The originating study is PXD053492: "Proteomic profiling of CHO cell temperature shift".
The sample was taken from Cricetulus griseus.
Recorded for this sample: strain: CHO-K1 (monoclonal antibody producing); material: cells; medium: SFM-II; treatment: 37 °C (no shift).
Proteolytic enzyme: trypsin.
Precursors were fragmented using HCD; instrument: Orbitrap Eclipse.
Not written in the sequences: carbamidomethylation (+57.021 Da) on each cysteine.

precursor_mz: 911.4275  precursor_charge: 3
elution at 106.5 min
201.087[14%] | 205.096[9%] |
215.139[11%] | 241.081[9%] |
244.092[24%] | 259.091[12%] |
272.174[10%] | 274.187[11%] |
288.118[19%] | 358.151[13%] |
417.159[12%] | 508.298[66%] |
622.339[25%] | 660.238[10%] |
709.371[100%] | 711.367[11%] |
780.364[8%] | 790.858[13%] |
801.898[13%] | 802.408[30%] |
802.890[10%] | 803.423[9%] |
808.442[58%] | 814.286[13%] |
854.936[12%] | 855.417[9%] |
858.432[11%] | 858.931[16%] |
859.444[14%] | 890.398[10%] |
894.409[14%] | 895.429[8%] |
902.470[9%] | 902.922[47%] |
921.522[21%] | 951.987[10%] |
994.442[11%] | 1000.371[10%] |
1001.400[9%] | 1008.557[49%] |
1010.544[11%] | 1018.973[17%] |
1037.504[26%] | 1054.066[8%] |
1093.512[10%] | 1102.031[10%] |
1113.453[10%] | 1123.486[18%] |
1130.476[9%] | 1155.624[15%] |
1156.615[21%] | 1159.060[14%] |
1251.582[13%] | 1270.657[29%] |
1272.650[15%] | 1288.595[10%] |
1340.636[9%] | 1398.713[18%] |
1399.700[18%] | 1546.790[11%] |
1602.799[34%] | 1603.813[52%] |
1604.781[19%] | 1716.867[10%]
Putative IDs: {"SAEENEGNWIGFQDFSLVSNPHVR": "confident"}
Mods: none
Theoretical neutral mass: 2731.2627 Da
Explained intensity: 56%
Backbone bonds with an ion: 14 of 23
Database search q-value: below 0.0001
Measured neutral mass: 2731.261 Da
Annotated peaks:
* 274.187 = y2
* 508.298 = y4
* 622.339 = y5
* 709.371 = y6
* 808.442 = y7
* 921.522 = y8
* 1008.557 = y9
* 1155.624 = y10
* 1270.657 = y11
* 1398.713 = y12
* 1602.799 = y14
* 801.898 = y14^2
* 288.118 = b3
* 417.159 = b4
* 660.238 = b6
* 1130.476 = b10
* 814.286 = b8-NH3
* 1000.371 = b9-NH3
* 1113.453 = b10-NH3
* 201.087 = int(AE)
* 205.096 = int(GF)
* 241.081 = int(EE-H2O)
* 244.092 = int(EN)
* 259.091 = int(EE)
* 358.151 = int(GNW)
* 1603.813 = y14 M+1